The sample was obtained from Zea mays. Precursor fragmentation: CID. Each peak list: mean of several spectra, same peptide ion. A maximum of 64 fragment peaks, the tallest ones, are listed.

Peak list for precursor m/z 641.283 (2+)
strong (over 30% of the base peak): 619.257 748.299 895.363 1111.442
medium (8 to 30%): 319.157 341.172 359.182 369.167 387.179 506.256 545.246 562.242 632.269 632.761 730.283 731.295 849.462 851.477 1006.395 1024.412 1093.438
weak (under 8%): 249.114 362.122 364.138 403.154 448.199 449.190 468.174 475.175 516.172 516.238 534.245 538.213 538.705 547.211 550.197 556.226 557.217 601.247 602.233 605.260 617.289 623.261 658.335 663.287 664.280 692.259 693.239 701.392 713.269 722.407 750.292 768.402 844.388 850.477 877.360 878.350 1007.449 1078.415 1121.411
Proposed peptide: GLSEFEGNEDGK
Est. probability: 0.99
Modified residues: none
Theoretical neutral mass: 1280.5521 Da
Order not fixed by the main ion series: G1-L2, G11-K12
Annotated peaks: y3 319.16, a4 359.18, b4-H2O 369.17, b4 387.18, y4 448.20, a5 506.26, b5-H2O 516.24, b5 534.25, y10-H2O²⁺ 547.21, y10²⁺ 556.23, y5 562.24, y6-H2O 601.25, y6-NH3 602.23, y6 619.26, precursor-H2O²⁺ 632.27, precursor-NH3²⁺ 632.76, b6 663.29, y7-H2O 730.28, y7-H2O M+1 731.30, y7 748.30, y8-H2O 877.36, y8-NH3 878.35, y8 895.36, y9-H2O 1006.40, y9 1024.41, b10 1078.42, y10-H2O 1093.44, y10 1111.44